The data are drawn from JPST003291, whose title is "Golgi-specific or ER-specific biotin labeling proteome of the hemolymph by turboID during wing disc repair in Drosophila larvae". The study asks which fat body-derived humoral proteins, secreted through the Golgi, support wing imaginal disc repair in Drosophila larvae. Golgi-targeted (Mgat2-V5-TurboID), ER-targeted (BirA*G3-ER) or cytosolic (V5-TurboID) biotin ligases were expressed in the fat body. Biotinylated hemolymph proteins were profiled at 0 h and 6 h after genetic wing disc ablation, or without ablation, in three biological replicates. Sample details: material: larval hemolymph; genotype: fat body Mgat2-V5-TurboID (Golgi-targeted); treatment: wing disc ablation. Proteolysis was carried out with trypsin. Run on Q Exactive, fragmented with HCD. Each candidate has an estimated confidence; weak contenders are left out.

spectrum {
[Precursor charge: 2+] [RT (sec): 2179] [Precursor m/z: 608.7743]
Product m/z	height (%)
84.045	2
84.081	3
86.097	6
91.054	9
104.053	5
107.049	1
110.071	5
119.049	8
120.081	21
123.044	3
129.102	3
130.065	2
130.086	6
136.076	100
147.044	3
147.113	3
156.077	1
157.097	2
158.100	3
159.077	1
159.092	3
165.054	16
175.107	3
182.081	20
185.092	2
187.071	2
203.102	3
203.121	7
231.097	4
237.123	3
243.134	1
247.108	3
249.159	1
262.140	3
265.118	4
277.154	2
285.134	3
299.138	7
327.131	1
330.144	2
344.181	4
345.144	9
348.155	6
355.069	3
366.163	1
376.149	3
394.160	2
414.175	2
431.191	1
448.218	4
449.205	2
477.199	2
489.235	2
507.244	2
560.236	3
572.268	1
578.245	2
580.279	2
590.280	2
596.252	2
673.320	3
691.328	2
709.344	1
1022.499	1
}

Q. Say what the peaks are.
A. y(1) at 182.081, y(2) at 345.144, b(2) at 203.102, b(3) at 366.163, b(5) at 596.252, b(6) at 709.344, y(2)-H2O at 327.131, b(2)-H2O at 185.092, b(3)-H2O at 348.155, b(4)-H2O at 449.205, b(5)-H2O at 578.245, b(6)-H2O at 691.328, a(2) at 175.107, int TE at 231.097, int TY-CO at 237.123, int EL at 243.134, int TY-H2O at 247.108, int LY-CO at 249.159, int TY at 265.118, int LY at 277.154, int TEL at 344.181, int YTE-H2O at 376.149, int YTE at 394.160, int YTEL at 507.244, imm. E-H2O at 84.045, imm. L/I at 86.097, imm. Y at 136.076

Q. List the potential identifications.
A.
1. TTYTELYYY, probability 99%

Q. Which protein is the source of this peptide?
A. Larval serum protein 1 alpha chain (Lsp1alpha, P11995), residues 669 to 677 (other genes whose proteins hold it: 1).

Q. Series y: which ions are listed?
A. y1 and y2.

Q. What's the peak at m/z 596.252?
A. The peak at m/z 596.252 is the ion b(5), which here means the first 5 residues (TTYTE), charge 1+.